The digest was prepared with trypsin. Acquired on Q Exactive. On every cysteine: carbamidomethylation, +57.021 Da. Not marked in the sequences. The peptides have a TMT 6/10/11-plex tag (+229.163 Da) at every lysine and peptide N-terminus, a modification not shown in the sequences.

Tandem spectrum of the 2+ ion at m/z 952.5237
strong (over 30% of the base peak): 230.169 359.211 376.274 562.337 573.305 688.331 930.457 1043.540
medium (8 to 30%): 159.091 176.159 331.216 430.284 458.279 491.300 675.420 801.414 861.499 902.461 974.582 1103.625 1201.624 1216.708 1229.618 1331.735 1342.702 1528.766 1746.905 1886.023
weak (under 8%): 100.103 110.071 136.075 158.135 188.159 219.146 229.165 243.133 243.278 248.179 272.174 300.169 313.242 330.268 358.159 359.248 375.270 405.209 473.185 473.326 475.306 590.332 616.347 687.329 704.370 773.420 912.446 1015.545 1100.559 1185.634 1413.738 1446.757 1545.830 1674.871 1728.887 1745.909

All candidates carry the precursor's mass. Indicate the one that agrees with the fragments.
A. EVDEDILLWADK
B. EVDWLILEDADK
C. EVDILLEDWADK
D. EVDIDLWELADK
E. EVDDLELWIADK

(E)
In terms of matched b and y ions, the counts are 17 for A, 13 for B, 13 for C, 17 for D and 23 for E.

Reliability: secure
Ions assigned:
- y1+, 376.274
- tag ion, 230.169
- b4+, 688.331
- b6+, 930.457
- b7+, 1043.540
- b1+, 359.211
- y3+, 562.337
- b3+, 573.305
- y5+, 861.499
- b8+, 1229.618
- y4+, 675.420
- b5+, 801.414
- y2+, 491.300
- y6+, 974.582
- y8+, 1216.708
- b2+, 458.279
- a1+, 331.216
- b11+, 1528.766
- b9+, 1342.702
- y9+, 1331.735
- W immonium, 159.091
- a6+, 902.461
- y7+, 1103.625
- a2+, 430.284
- a8+, 1201.624
- y10+, 1446.757
- a7+, 1015.545
- y11+, 1545.830
- b10+, 1413.738
- LW internal, 300.169
- y11++, 773.420
- DDLE internal, 473.185
- LE internal, 243.133
- LW-CO internal, 272.174
- y1-NH3+, 359.248
- DLE internal, 358.159
- b6-H2O+, 912.446